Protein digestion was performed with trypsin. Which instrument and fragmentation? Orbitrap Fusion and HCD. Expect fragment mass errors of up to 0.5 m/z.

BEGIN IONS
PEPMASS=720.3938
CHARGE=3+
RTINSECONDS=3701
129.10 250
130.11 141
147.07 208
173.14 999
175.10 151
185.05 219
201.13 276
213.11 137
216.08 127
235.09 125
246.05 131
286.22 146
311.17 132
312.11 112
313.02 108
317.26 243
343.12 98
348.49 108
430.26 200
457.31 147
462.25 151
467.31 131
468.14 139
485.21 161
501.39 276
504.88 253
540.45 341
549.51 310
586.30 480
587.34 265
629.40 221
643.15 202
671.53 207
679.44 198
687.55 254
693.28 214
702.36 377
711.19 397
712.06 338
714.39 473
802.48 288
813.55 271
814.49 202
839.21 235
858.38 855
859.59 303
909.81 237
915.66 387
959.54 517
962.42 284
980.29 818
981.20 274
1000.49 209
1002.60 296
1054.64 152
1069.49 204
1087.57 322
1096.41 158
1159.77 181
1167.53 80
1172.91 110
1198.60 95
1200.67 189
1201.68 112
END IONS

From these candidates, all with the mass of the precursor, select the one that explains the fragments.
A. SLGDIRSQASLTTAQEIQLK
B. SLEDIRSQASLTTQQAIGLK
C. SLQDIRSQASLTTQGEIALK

Pick B, SLEDIRSQASLTTQQAIGLK.

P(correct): 99%
Assigned peaks: y1 (147.07), y3 (317.26), y4 (430.26), y5 (501.39), y6 (629.40), y9 (959.54), y11 (1159.77), y17++ (915.66), y18++ (980.29), b2 (201.13), b6 (714.39), b9 (1000.49), b10 (1087.57), b11 (1200.67), b13++ (702.36), y1-H2O (129.10), y10-H2O (1054.64), b10-H2O (1069.49), a2 (173.14), y8 or y16++ (858.38), b11 M+1 (1201.68)